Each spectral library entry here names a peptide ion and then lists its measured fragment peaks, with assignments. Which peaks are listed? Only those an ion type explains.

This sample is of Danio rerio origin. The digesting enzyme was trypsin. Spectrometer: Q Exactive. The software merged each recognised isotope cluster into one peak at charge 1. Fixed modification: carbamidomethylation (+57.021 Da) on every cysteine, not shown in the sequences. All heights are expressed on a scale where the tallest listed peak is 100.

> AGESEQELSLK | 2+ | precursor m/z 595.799
101.072	22	a2
102.055	77	immonium E
129.066	67	b2
129.102	63	y1-H2O
130.086	37	y1-NH3
147.113	65	y1
230.113	10	a3
240.098	11	b3-H2O
256.092	10	internal GES-H2O
258.108	29	b3
260.197	20	y2
274.104	11	internal GES
327.130	7	b4-H2O
345.140	13	b4
347.229	50	y3
460.312	22	y4
589.353	21	y5
700.384	23	y6-NH3
717.420	34	y6
846.451	37	y7
933.487	100	y8
Reliability: near certain, 99%

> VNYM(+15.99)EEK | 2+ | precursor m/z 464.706
102.055	23	immonium E
129.102	100	y1-H2O
130.086	41	y1-NH3
136.075	34	immonium Y
147.113	69	y1
186.123	25	a2
197.092	40	b2-NH3
214.118	49	b2
258.145	26	y2-H2O
276.156	21	y2
387.188	27	y3-H2O
405.196	25	y3
488.233	19	y4-CH4SO
552.238	20	y4
651.298	51	y5-CH4SO
715.295	88	y5
765.340	73	y6-CH4SO
812.312	26	y6-NH3
829.335	85	y6
Reliability: near certain, 99%

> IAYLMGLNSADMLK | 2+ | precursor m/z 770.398
104.053	2	immonium M
129.102	6	y1-H2O
130.086	3	y1-NH3
136.076	100	immonium Y
147.113	7	y1
157.133	14	a2
185.128	30	b2
187.070	2	internal AD
207.114	3	internal AY-CO
217.137	5	internal LM-CO
228.135	3	internal LN
235.108	10	internal AY
245.132	4	internal LM
249.160	20	internal YL-CO
260.197	5	y2
277.154	14	internal YL
302.151	2	internal LMG
348.191	61	b3
388.144	3	internal NSAD
391.239	6	y3
408.192	3	internal YLM
433.281	5	a4
461.275	5	b4
479.229	2	internal AYLM
506.264	6	y4
577.299	6	y5
664.336	8	y6
778.375	16	y7
891.459	9	y8
948.482	53	y9
1079.521	54	y10
1192.601	17	y11
1426.700	3	y13
Reliability: near certain, 99%